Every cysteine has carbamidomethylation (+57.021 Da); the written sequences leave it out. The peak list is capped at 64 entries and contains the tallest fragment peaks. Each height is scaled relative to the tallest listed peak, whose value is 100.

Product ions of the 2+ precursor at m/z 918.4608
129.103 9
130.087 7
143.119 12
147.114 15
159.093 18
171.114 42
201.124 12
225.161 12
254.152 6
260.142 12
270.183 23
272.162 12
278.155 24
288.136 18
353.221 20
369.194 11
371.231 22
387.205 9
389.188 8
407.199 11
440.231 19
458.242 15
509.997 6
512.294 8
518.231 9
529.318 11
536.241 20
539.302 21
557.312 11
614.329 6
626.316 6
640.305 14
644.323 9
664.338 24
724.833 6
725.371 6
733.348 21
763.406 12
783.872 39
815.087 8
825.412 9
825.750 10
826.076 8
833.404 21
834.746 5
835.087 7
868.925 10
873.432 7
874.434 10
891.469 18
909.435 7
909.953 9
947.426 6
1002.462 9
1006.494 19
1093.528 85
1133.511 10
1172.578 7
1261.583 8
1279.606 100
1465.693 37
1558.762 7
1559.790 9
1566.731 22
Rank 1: VAVTWWSDQVKEEMK
Estimated confidence: near certain
Molecular formula: C83H126N20O25S; Monoisotopic mass: 1834.8924 Da; Explained intensity: 83%; Taxon: Homo sapiens; Neutral mass: 1834.907 Da
Fragment annotation: y1 at 147.114, y2 at 278.155, y3 at 407.199, y4 at 536.241, y5 at 664.338, y6 at 763.406, y7 at 891.469, y8 at 1006.494, y9 at 1093.528, y10 at 1279.606, y10++ at 640.305, y11 at 1465.693, y11++ at 733.348, y12 at 1566.731, y12++ at 783.872, y13++ at 833.404, y14++ at 868.925, b2 at 171.114, b3 at 270.183, b4 at 371.231, b5 at 557.312, b10 at 1172.578, b13 at 1558.762, y1-H2O at 129.103, y1-NH3 at 130.087, y2-H2O at 260.142, y3-H2O at 389.188, y4-H2O at 518.231, y7-NH3 at 874.434, y11-NH3++ at 724.833, b4-H2O at 353.221, b5-H2O at 539.302, a2 at 143.119, a5 at 529.318, p-NH3++ at 909.953, int. VT at 201.124, int. AVT-H2O at 254.152, int. AVT at 272.162, int. TW at 288.136, int. VTW-H2O at 369.194, int. VTW at 387.205, int. AVTW at 458.242, imm W at 159.093

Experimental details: Organism: Homo sapiens. Acquired with HCD fragmentation.